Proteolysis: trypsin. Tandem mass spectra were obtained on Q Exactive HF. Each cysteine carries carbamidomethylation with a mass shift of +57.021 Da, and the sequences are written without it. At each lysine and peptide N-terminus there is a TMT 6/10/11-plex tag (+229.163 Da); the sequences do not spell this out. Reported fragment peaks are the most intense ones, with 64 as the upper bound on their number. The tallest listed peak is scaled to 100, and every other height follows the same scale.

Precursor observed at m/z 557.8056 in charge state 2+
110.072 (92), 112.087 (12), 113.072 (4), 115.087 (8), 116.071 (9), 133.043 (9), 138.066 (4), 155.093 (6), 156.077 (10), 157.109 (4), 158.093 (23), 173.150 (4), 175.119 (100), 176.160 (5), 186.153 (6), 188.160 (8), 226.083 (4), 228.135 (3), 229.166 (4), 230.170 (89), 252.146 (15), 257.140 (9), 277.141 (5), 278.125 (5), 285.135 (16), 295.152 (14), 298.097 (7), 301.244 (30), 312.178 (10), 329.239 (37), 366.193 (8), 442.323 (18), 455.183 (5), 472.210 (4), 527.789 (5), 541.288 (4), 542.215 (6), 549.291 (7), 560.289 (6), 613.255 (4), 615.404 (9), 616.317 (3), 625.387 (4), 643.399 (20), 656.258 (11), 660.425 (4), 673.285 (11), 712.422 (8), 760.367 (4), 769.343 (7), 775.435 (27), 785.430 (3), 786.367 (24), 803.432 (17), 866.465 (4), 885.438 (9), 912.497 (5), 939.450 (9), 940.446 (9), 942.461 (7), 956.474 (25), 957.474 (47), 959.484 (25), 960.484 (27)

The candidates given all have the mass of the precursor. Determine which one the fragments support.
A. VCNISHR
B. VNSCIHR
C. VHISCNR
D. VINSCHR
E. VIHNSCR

Candidate D: VINSCHR.

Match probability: 0.99
Assigned peaks:
- y1, 175.119
- immonium H, 110.072
- whole tag, 230.170
- b1, 329.239
- a1, 301.244
- a5, 775.435
- y6, 786.367
- y1-NH3, 158.093
- b4, 643.399
- b2, 442.323
- b5, 803.432
- y2-NH3, 295.152
- immonium R-NH3, 112.087
- y5, 673.285
- y5-NH3, 656.258
- y2, 312.178
- immonium C(cam), 133.043
- a4, 615.404
- int. CH, 298.097
- y6-NH3, 769.343
- prec-NH3 2+, 549.291
- y4-NH3, 542.215
- y3-NH3, 455.183
- y1-H2O, 157.109
- y3, 472.210
- b4-H2O, 625.387
- int. IN, 228.135